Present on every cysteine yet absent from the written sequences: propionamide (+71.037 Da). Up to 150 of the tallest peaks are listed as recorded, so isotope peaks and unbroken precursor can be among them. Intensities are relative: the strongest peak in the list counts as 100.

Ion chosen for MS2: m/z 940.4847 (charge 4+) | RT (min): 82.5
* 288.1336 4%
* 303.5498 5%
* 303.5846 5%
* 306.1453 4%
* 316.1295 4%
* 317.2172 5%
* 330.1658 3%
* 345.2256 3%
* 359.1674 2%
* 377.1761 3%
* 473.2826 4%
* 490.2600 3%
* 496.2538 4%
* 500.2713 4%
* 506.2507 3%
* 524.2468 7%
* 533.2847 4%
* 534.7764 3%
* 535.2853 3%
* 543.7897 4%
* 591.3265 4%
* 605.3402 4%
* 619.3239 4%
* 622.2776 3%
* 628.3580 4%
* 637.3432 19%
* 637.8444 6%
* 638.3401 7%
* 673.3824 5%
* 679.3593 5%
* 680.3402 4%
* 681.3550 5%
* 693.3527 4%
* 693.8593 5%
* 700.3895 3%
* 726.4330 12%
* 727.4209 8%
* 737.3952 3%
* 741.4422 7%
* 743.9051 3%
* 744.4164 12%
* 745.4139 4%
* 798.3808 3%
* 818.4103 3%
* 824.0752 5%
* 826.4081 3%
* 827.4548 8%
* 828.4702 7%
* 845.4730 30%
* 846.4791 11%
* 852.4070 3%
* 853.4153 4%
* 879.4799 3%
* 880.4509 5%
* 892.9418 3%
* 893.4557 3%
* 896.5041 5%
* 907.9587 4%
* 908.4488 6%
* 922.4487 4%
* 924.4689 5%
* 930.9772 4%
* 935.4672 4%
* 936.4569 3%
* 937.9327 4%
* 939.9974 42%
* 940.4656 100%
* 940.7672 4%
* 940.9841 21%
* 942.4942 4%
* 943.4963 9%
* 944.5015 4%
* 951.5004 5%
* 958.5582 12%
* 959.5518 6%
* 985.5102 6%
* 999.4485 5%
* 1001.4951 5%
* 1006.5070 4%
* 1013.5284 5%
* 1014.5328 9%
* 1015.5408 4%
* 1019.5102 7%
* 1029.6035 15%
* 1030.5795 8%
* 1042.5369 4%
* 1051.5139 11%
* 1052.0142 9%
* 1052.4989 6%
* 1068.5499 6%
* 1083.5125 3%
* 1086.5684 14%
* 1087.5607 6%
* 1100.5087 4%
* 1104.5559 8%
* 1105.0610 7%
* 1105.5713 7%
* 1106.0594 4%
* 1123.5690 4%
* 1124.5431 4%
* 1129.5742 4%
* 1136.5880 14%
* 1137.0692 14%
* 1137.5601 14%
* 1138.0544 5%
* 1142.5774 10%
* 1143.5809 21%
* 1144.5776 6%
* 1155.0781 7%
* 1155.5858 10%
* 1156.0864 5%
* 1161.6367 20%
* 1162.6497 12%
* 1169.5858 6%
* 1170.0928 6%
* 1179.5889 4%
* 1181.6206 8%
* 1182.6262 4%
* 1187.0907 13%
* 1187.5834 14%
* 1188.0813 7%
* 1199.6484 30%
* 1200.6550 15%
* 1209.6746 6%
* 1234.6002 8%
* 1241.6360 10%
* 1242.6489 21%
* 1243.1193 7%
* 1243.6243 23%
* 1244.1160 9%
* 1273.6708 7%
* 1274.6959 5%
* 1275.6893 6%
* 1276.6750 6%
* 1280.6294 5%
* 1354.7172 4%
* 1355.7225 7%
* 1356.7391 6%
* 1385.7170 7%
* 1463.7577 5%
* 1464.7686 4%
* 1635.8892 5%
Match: none found
Measured neutral mass: 3757.910 Da

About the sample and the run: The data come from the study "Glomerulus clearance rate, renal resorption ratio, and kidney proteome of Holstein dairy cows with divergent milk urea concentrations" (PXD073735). Sample species: Bos taurus. The sample: strain: German Holstein; material: kidney cortex and medulla; medium: total mixed ration, 15% crude protein. Proteins were subjected to digestion with trypsin. Spectra were acquired on Q Exactive HF.